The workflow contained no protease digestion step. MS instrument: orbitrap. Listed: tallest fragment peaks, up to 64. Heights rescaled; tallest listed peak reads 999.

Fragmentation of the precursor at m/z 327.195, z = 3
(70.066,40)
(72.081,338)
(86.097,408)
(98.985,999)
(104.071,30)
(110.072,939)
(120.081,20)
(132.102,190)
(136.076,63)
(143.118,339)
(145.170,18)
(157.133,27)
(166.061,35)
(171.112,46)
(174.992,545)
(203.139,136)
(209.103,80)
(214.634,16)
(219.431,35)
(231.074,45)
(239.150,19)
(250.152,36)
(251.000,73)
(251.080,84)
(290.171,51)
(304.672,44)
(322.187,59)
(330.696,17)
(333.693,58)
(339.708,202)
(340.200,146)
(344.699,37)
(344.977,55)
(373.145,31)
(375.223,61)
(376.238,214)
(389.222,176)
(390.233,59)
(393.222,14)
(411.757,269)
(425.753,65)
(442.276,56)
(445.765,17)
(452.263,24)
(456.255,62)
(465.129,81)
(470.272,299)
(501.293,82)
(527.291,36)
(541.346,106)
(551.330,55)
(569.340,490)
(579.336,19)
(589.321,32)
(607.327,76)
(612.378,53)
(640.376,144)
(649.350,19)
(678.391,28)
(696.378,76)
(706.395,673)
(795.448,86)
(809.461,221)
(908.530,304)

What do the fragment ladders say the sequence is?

For precursor m/z 327.195 and charge 3+: neutral mass 978.563 Da.

In the y series, reading runs from the C-terminus and begins at water plus a proton (19.018):
y1 132.102: +113.084 = L/I
y2 203.139: +71.037 = A
y3 340.200: +137.061 = H
y 809.461: +469.261 = a stretch of undetermined residues
y 908.530: +99.069 = V
Last y ion to MH+: 71.04 = A

Start at 1.007 (a proton) and follow the b series from the N-terminus:
b2 171.112: +170.105 = a mass that would fit A + V, or G + L/I
b4 456.255: +285.143 = a mass that would fit E + R, or V + W
b5 527.291: +71.036 = A
b6 640.376: +113.085 = L/I
MH+ less water exceeds the last b ion by 321.18, corresponding to a stretch of undetermined residues

What the steps support is AV[285.143 Da]ALHAL; they leave the rest open. Read L as L or I.

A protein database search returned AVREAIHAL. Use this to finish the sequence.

The gap of 285.143 is RE, calculated 285.144.
Peptide mass: 978.561 Da (calculated).

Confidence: 98%
Fragment matches:
72.08,immonium V
86.10,immonium L/I
110.07,immonium H
132.10,y1
143.12,a2
171.11,b2
203.14,y2
322.19,y3-H2O
340.20,y3
389.22,b7++
393.22,int. AIHA
445.77,y8-H2O++
456.26,b4
470.27,int. REAI
527.29,b5
612.38,a6
640.38,b6
809.46,y7
908.53,y8